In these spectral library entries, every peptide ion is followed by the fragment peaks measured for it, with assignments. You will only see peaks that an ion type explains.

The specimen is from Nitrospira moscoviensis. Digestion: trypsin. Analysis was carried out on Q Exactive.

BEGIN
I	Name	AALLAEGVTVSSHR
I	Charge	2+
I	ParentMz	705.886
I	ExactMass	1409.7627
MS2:
	110.071=17% imm(H)
	143.081=17% b2
	175.119=47% y1
	227.173=16% internal LL
	256.165=100% b3
	298.209=20% internal ALL
	585.313=29% y5
	686.355=37% y6
	842.435=73% y8
	954.450=19% y9-NH3
	971.477=60% y9
	1042.507=53% y10
	1155.593=28% y11
END
Estimated confidence: firm, 99%

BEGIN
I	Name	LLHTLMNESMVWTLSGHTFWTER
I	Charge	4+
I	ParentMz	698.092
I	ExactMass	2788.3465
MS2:
	304.159=20% y2
	364.232=43% b3
	405.205=24% y3
	465.281=23% b4
	479.727=20% y7-H2O(2+)
	508.242=29% y8-H2O(2+)
	551.754=35% y9-H2O(2+)
	560.762=38% y9(2+)
	578.366=29% b5
	591.289=29% y4
	617.308=37% y10(2+)
	659.325=33% y11-NH3(2+)
	667.819=93% y11(2+)
	738.359=41% y5
	751.864=28% y12-H2O(2+)
	760.864=36% y12(2+)
	761.368=41% y12(2+) isotope
	823.447=25% b7
	839.395=82% y6
	952.502=22% b8
	976.467=37% y7
	1021.501=47% b9-H2O
	1033.482=34% y8
	1039.524=38% b9
	1120.511=100% y9
	1233.599=46% y10
	1334.643=33% y11
END
Estimated confidence: firm, 99%